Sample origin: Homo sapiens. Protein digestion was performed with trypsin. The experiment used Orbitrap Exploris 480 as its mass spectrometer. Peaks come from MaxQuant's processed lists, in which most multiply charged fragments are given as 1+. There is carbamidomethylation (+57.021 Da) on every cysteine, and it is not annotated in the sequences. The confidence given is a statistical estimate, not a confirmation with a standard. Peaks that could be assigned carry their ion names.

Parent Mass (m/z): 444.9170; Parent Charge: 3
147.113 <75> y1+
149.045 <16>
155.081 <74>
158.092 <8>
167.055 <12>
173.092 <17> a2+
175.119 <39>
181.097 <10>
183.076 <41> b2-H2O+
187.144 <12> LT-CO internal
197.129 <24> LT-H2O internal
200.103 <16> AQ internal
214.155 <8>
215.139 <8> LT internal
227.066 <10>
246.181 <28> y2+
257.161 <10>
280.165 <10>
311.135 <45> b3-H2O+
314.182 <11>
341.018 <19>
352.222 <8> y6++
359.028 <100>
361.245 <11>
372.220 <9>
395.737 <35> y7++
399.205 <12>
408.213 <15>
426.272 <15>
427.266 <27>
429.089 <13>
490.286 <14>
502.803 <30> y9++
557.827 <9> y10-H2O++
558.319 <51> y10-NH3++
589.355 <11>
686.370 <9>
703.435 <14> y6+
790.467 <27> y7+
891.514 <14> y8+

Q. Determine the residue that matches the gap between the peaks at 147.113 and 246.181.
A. The interval measures 99.068 and matches valine (V), residue mass 99.068.

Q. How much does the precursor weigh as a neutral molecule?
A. Evaluating 3 × (m/z − 1.00728) gives 1331.729 Da.

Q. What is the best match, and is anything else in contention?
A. EAQLTSSKEIVK, 99%